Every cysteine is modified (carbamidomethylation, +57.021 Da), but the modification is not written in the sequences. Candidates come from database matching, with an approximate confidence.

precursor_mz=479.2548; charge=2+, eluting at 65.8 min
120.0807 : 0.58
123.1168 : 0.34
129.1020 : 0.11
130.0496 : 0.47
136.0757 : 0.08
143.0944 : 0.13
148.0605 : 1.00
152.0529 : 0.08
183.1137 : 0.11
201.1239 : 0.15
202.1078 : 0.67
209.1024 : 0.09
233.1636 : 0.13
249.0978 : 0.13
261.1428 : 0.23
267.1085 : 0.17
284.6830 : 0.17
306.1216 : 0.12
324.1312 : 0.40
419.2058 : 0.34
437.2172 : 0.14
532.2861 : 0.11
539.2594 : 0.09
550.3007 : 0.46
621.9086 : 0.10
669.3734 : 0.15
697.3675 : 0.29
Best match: EHGLLFLE
ID confidence: 99%
Calculated mass: 956.4967 Da
Explained intensity: 67%
Bond coverage: 6 of 7
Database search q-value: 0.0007
Peptide ends: one end was not made by the enzyme
Identified fragments: imm(F) (120.0807) | y1-H2O (130.0496) | y1 (148.0605) | b2-H2O (249.0978) | y2 (261.1428) | b2 (267.1085) | b3-H2O (306.1216) | b3 (324.1312) | b4-H2O (419.2058) | b4 (437.2172) | b5-H2O (532.2861) | b5 (550.3007) | a6 (669.3734) | b6 (697.3675)

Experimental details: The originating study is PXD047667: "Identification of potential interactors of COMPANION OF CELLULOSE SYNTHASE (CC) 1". This one is from Arabidopsis thaliana. Conditions of this sample: material: seedlings; time: 10 days growth; medium: liquid half-strength Murashige and Skoog with 1% sucrose; extract: microsomal fraction, anti-GFP immunoprecipitation. The proteins underwent trypsin digestion. Fragmentation was carried out by HCD, with Q Exactive HF as the instrument.